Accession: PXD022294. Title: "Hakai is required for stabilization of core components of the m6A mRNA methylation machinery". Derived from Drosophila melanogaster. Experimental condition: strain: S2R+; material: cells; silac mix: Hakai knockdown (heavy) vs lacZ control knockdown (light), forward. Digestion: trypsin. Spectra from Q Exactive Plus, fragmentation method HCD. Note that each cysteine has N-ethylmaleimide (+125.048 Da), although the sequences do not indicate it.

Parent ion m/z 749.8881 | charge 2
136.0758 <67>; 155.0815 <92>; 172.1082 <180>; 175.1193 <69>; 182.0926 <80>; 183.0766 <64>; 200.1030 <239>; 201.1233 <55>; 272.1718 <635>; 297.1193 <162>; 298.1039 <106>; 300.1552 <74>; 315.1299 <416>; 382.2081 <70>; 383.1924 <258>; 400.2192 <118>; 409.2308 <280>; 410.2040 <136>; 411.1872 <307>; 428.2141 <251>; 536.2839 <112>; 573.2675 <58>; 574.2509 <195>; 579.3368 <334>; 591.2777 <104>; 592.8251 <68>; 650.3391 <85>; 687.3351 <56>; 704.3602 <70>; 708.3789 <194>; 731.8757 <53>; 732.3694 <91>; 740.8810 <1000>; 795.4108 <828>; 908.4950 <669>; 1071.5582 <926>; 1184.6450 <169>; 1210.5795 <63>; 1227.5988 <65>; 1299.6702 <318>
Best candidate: QADIYLSEGLHPR (confident, 99%)
Modified residues: none; Elemental formula: C66H103N19O21; Theoretical neutral mass: 1497.7576 Da; Precursor mass error: +2.7 ppm; Explained intensity: 94%; Bond coverage: 10 of 12; Taxon: Drosophila melanogaster; Observed mass: 1497.762 Da
Identified fragments:
* 136.0758 = immonium Y
* 172.1082 = a2
* 175.1193 = y1
* 182.0926 = b2-H2O
* 183.0766 = b2-NH3
* 200.1030 = b2
* 201.1233 = internal LS
* 272.1718 = y2
* 297.1193 = b3-H2O
* 298.1039 = b3-NH3
* 300.1552 = internal ADI
* 315.1299 = b3
* 400.2192 = a4
* 409.2308 = y3
* 410.2040 = b4-H2O
* 411.1872 = b4-NH3
* 428.2141 = b4
* 536.2839 = y9^2
* 573.2675 = b5-H2O
* 574.2509 = b5-NH3
* 579.3368 = y5
* 591.2777 = b5
* 592.8251 = y10^2
* 650.3391 = y11^2
* 687.3351 = b6-NH3
* 704.3602 = b6
* 708.3789 = y6
* 740.8810 = p-H2O^2
* 795.4108 = y7
* 908.4950 = y8
* 1071.5582 = y9
* 1184.6450 = y10
* 1210.5795 = b11-NH3
* 1227.5988 = b11
* 1299.6702 = y11